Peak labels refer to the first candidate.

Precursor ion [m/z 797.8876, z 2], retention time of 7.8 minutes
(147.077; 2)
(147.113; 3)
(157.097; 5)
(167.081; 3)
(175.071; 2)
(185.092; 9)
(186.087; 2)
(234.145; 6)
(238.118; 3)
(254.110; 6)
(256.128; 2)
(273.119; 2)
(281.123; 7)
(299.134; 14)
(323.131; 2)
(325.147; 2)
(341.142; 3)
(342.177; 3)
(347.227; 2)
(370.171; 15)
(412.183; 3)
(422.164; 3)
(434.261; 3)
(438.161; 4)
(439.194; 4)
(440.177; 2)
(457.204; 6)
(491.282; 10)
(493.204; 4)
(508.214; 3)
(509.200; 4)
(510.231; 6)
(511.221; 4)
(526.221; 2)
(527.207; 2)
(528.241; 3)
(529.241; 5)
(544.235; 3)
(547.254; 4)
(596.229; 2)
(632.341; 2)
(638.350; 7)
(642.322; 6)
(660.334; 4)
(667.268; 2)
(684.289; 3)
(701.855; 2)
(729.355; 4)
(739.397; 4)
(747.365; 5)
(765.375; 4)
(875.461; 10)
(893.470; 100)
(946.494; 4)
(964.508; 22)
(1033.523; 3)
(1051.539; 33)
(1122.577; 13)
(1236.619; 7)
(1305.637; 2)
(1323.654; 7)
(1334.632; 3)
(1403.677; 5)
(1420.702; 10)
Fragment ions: a2 at 147.077; y1 at 147.113; internal SP-CO at 157.097; internal SP-H2O at 167.081; b2 at 175.071; internal SP at 185.092; internal NA at 186.087; y2 at 234.145; internal SAP-H2O at 238.118; b3-H2O at 254.110; internal SAP at 256.128; internal SNA at 273.119; internal PSN-H2O at 281.123; internal PSN at 299.134; b4-H2O at 341.142; y3 at 347.227; internal PSNA at 370.171; y4 at 434.261; internal PSNAS at 457.204; y5 at 491.282; b6-H2O at 526.221; b6-NH3 at 527.207; internal PSNASA at 528.241; b6 at 544.235; internal PGTFGS at 547.254; y6 at 638.350; b8-H2O at 684.289; y15-H2O²⁺ at 701.855; y7 at 739.397; y9-H2O at 875.461; y9 at 893.470; y10-H2O at 946.494; y10 at 964.508; y11-H2O at 1033.523; y11 at 1051.539; y12 at 1122.577; y13 at 1236.619; y14-H2O at 1305.637; y14 at 1323.654; y15-NH3 at 1403.677; y15 at 1420.702
Suggested sequence: SSPSNASAPGTFGSLSK (99%)
Chemical formula: C67H107N19O26
Precursor mass error: -1.8 ppm
Intensity explained: 82%
Measured neutral mass: 1593.761 Da

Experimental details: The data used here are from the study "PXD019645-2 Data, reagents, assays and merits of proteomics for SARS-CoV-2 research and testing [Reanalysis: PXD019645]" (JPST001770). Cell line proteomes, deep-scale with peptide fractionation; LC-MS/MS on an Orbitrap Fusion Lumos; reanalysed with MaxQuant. The proteins had been digested by trypsin. Measurements were performed with Orbitrap Fusion Lumos as the instrument.